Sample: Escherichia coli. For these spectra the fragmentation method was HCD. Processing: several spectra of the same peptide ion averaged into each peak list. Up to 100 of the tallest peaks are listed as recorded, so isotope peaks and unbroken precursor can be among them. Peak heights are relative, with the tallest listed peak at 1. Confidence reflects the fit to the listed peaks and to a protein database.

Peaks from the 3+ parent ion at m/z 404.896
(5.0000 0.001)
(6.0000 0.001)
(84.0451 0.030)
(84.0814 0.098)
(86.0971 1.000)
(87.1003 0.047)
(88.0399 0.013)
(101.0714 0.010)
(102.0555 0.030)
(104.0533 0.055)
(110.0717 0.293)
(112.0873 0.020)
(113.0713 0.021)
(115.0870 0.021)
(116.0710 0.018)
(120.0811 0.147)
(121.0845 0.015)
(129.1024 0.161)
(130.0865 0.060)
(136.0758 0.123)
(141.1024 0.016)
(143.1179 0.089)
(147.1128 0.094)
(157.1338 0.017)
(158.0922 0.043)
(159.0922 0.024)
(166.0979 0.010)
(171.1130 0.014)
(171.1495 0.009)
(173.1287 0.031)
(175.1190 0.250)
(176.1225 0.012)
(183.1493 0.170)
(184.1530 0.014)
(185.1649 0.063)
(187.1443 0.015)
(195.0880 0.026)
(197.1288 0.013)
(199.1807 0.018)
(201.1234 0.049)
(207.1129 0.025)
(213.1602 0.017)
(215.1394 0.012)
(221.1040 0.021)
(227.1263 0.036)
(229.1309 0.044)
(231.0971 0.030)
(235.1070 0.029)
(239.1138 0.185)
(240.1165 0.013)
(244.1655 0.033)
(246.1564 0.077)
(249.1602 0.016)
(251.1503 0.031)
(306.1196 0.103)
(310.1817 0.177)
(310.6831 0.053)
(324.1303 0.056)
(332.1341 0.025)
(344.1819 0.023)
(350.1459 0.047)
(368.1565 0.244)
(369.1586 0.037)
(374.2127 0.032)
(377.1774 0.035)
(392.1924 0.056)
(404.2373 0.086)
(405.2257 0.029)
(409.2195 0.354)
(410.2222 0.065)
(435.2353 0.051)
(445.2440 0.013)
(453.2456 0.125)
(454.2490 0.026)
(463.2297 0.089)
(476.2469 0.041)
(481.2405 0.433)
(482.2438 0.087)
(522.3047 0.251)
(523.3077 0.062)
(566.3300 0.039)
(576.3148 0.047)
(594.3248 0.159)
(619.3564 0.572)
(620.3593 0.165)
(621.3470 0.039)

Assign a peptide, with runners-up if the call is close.
HTEILPLYAR, near certain, 99%

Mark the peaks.
84.0451 [E-H2O immonium] | 86.0971 [L/I immonium] | 87.1003 [L/I immonium isotope] | 102.0555 [E immonium] | 110.0717 [H immonium] | 112.0873 [R-NH3 immonium] | 136.0758 [Y immonium] | 158.0922 [y1-NH3] | 175.1190 [y1] | 176.1225 [y1 isotope] | 207.1129 [int YA-CO] | 221.1040 [b2-H2O] | 229.1309 [y2-NH3] | 231.0971 [int TE] | 235.1070 [int YA] | 239.1138 [b2] | 240.1165 [b2 isotope] | 246.1564 [y2] | 310.1817 [y5(2+)] | 310.6831 [y5(2+) isotope] | 344.1819 [int TEI] | 350.1459 [b3-H2O] | 368.1565 [b3] | 369.1586 [b3 isotope] | 374.2127 [int PLY] | 392.1924 [y3-NH3] | 409.2195 [y3] | 410.2222 [y3 isotope] | 445.2440 [int PLYA] | 453.2456 [a4] | 454.2490 [a4 isotope] | 463.2297 [b4-H2O] | 481.2405 [b4] | 482.2438 [b4 isotope] | 522.3047 [y4] | 523.3077 [y4 isotope] | 566.3300 [a5] | 576.3148 [b5-H2O] | 594.3248 [b5] | 619.3564 [y5] | 620.3593 [y5 isotope]

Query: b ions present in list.
b2, b3, b4 and b5.

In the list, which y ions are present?
y1, y2, y3, y4 and y5.